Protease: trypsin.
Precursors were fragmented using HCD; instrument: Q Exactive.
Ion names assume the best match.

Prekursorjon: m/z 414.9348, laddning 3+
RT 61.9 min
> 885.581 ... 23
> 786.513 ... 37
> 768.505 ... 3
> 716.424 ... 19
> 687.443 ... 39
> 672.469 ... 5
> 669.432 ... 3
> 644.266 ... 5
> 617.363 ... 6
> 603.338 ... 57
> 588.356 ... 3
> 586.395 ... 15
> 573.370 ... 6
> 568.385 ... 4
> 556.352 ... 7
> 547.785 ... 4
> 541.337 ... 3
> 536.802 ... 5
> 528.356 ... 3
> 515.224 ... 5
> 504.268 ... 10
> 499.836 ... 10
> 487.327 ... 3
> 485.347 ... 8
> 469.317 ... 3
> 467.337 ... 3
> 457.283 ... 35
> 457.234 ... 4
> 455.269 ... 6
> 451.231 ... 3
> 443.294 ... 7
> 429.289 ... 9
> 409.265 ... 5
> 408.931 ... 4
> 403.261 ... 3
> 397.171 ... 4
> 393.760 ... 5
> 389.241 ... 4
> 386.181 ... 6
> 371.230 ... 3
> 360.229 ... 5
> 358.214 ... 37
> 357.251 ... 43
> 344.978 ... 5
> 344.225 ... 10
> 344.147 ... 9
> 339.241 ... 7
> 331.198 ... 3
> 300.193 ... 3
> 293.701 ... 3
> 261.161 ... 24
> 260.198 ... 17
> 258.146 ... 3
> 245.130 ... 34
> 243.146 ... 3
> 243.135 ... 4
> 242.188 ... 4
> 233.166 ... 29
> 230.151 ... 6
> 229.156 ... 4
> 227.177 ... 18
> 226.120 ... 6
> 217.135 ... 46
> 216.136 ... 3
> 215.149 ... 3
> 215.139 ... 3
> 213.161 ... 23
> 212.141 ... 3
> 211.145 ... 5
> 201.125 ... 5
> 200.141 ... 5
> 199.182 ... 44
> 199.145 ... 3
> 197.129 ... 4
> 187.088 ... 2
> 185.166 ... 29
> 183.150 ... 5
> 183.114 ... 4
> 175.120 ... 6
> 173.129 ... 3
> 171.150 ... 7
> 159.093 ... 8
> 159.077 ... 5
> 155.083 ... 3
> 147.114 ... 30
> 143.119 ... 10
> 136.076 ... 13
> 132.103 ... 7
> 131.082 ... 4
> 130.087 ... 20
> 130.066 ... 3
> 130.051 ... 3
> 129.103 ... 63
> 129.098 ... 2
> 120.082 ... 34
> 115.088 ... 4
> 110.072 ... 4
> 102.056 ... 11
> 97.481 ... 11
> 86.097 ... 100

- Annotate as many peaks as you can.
  147.114 = y1 +K; 260.198 = y2 +L; 357.251 = y3 +P; 485.347 = y4 +K; 586.395 = y5 +T; 293.701 = y5^2; 687.443 = y6 +T; 344.225 = y6^2; 786.513 = y7 +V; 393.760 = y7^2; 885.581 = y8 +V; 443.294 = y8^2; 499.836 = y9^2 +I; 573.370 = y10^2 +F; 245.130 = b2 +PF; 358.214 = b3 +I; 457.283 = b4 +V; 556.352 = b5 +V; 129.103 = y1-H2O; 130.087 = y1-NH3; 242.188 = y2-H2O; 339.241 = y3-H2O; 467.337 = y4-H2O; 568.385 = y5-H2O; 669.432 = y6-H2O; 768.505 = y7-H2O; 217.135 = a2; 429.289 = a4; 528.356 = a5; 408.931 = p-H2O^3; 171.150 = int(VV-CO); 173.129 = int(VT-CO); 183.114 = int(VT-H2O); 183.150 = int(PL-CO); 185.166 = int(IV-CO); 199.145 = int(VV); 201.125 = int(VT); 211.145 = int(PL); 212.141 = int(TK-H2O); 213.161 = int(IV); 230.151 = int(TK); 233.166 = int(FI-CO); 261.161 = int(FI); 300.193 = int(VVT); 331.198 = int(TTK); 360.229 = int(FIV); 86.097 = immonium L/I; 120.082 = immonium F; 409.265 = p-H2O^3 iso1

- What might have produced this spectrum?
  PFIVVTTKPLK
Probability: 99%
Also possible: none in contention

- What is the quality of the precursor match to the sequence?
  The calculated value is m/z 414.9322, and the resulting error is +6.3 ppm.